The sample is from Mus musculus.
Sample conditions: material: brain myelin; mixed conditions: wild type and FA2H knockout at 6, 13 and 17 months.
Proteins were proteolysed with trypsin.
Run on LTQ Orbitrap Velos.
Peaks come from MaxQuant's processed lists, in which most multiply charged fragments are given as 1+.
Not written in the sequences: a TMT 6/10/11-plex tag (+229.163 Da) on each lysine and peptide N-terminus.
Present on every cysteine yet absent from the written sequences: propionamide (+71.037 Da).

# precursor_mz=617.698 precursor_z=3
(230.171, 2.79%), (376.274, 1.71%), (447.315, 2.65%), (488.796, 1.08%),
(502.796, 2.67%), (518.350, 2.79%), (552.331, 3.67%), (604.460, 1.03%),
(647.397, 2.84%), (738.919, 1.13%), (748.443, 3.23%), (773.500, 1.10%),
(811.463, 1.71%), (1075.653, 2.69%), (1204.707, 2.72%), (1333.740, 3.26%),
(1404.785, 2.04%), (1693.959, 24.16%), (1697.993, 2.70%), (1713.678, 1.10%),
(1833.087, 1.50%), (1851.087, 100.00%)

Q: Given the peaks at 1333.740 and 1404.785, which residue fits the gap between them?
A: A difference of 71.045 is observed; it matches alanine (A), residue mass 71.037.

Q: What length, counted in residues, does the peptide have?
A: Its length is 12 residues.

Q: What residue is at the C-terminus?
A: Residue: lysine (K).

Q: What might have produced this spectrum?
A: GKEGSSVTEAAK
P(correct): 99%
Alternatives: none in contention

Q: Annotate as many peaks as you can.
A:
230.171  whole tag
376.274  y1
447.315  y2
502.796  b6(2+)
518.350  y3
552.331  b7(2+)
647.397  y4
748.443  y5
773.500  b3
1204.707  b8
1333.740  b9
1404.785  b10
1851.087  prec

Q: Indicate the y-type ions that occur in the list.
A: y1, y2, y3, y4 and y5.

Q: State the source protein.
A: Band 4.1-like protein 3 (Epb41l3, Q9WV92), residues 735 to 746.

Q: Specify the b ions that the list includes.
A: b3, b6, b7, b8, b9 and b10.

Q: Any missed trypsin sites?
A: Missed cleavage count: 1; located after K2.